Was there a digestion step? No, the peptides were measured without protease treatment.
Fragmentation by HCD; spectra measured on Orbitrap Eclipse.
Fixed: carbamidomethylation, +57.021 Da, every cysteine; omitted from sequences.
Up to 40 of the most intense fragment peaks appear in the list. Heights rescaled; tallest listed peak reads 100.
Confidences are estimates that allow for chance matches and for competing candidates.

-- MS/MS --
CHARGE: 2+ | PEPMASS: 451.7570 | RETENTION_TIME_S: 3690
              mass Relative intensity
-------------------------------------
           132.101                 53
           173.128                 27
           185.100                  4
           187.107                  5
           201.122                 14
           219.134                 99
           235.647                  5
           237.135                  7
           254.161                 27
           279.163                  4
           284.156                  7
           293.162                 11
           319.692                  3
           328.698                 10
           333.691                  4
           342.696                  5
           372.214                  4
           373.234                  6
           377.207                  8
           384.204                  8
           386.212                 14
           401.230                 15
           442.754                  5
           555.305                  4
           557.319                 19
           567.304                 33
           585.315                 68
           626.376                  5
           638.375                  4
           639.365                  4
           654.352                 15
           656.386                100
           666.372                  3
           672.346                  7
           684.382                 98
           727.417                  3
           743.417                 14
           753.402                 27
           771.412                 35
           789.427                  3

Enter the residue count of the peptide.
Its length is 8 residues.

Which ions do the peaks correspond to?
656.386 is a6, 219.134 is y2, 684.382 is b6, 585.315 is b5, 132.101 is y1, 771.412 is b7, 567.304 is b5-H2O, 753.402 is b7-H2O, 254.161 is b2, 557.319 is a5, 401.230 is b3, 386.212 is b7^2, 743.417 is a7, 201.122 is y2-H2O, 293.162 is b5^2, 384.204 is b3-NH3, 377.207 is b7-H2O^2, 284.156 is b5-H2O^2, 237.135 is b2-NH3, 373.234 is a3, 342.696 is b6^2, 442.754 is prec-H2O^2, 187.107 is int SV, 333.691 is b6-H2O^2, 666.372 is b6-H2O

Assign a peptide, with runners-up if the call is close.
PRFPSVSL 0.99

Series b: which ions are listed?
b2, b3, b5, b6 and b7.

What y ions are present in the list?
y1 and y2.

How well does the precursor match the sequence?
The error is -3.0 ppm relative to the theoretical m/z of 451.7584.